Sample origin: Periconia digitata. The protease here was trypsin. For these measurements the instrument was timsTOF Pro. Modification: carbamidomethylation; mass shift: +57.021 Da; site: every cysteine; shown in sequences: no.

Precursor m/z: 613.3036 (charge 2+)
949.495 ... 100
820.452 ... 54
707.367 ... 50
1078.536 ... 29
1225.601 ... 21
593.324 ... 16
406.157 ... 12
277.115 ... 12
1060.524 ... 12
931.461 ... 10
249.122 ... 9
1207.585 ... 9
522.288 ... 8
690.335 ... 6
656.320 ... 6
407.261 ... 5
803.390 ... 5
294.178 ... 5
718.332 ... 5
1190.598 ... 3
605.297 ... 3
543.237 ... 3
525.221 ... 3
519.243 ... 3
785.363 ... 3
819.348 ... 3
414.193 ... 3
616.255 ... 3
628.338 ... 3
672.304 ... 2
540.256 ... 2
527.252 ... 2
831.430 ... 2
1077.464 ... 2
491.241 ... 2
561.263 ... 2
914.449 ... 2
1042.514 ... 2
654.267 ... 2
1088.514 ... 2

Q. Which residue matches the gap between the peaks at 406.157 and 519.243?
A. For a gap of 113.086, the match is leucine or isoleucine (L/I), with residue mass 113.084.

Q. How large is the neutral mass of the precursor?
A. 1224.593 Da, found by subtracting 1.00728 from the m/z and multiplying the difference by 2.

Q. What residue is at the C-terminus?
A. Residue: lysine (K).

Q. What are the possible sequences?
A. FEELNADLFK
ID confidence: 99%

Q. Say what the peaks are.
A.
- a2, 249.122
- b2, 277.115
- y2, 294.178
- b3, 406.157
- y3, 407.261
- internal LNAD, 414.193
- b4, 519.243
- y4, 522.288
- y5, 593.324
- b5-17, 616.255
- y6-17, 690.335
- y6, 707.367
- b7, 819.348
- y7, 820.452
- y8, 949.495
- y9-18, 1060.524
- y9, 1078.536
- precursor, 1225.601

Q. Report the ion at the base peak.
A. It is y8 at m/z 949.495: the last 8 residues (ELNADLFK), charge 1+.